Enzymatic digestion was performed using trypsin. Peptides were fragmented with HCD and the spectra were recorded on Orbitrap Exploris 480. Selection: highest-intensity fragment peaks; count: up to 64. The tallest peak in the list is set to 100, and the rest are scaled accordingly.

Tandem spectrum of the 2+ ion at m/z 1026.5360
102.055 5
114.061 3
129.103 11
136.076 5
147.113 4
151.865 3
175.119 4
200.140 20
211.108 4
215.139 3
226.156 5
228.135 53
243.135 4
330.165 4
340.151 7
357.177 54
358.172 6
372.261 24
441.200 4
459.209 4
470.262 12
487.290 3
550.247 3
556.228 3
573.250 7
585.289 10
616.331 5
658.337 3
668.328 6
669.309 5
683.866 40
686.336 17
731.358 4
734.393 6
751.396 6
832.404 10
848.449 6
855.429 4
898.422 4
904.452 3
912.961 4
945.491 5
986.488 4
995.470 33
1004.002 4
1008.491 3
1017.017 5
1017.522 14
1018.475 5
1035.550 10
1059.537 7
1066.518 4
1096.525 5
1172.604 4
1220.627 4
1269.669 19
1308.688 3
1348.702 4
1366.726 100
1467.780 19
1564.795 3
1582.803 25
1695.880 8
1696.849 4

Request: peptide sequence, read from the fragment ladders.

The neutral mass is 2051.057 Da for the 2+ precursor at m/z 1026.5360.

y ladder, read from the C-terminal end, beginning with water plus a proton (19.018):
y1 147.113: +128.095 = K
y3 372.261: +225.148 = a mass that would fit K + P
y4 487.290: +115.029 = D
y5 616.331: +129.041 = E
y6 731.358: +115.027 = D
y7 832.404: +101.046 = T
y8 945.491: +113.087 = L/I
y9 1059.537: +114.046 = N
y11 1269.669: +210.132 = a mass that would fit L/I + P
y12 1366.726: +97.057 = P
y13 1467.780: +101.054 = T
y14 1582.803: +115.023 = D
y15 1695.880: +113.077 = L/I
The whole peptide (MH+) lies 356.18 above the last y ion, matching a gap, not read here

We read the b series from the N-terminus, starting from a proton (1.007):
b2 228.135: +227.128 = a mass that would fit A + R, or L/I + N, or Q + V
b3 357.177: +129.042 = E
b4 470.262: +113.085 = L/I
b5 585.289: +115.027 = D
b6 686.336: +101.047 = T

The steps fix <227.128>ELDTP<210.132>NLTDED<225.148>K, where a mass stands for residues that they leave open. Mass does not tell L from I, so L stands for either.

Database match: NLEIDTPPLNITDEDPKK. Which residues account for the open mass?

The gap of 227.128 is NL, calculated 227.127.
The gap of 210.132 is PL, calculated 210.137.
The gap of 225.148 is PK, calculated 225.148.
Total: 2051.042 Da calculated, 2051.057 Da from the precursor.

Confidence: near certain, 99%
What each peak is:
1366.726	y12
357.177	b3
228.135	b2
683.866	y12^2
1582.803	y14
372.261	y3
200.140	a2
1269.669	y11
1467.780	y13
686.336	b6
1017.522	prec-H2O^2
470.262	b4
129.103	y1-H2O
585.289	b5
832.404	y7
1695.880	y15
1059.537	y9
340.151	b3-NH3
848.449	y15^2
734.393	y13^2
668.328	b6-H2O
226.156	int. PK
616.331	y5
102.055	immonium E
669.309	b6-NH3
945.491	y8
330.165	int. IDT
1348.702	y12-H2O
211.108	b2-NH3
912.961	y16^2
731.358	y6
147.113	y1
243.135	int. LE
459.209	int. EIDT
487.290	y4
1564.795	y14-H2O
215.139	int. IT
904.452	y16-NH3^2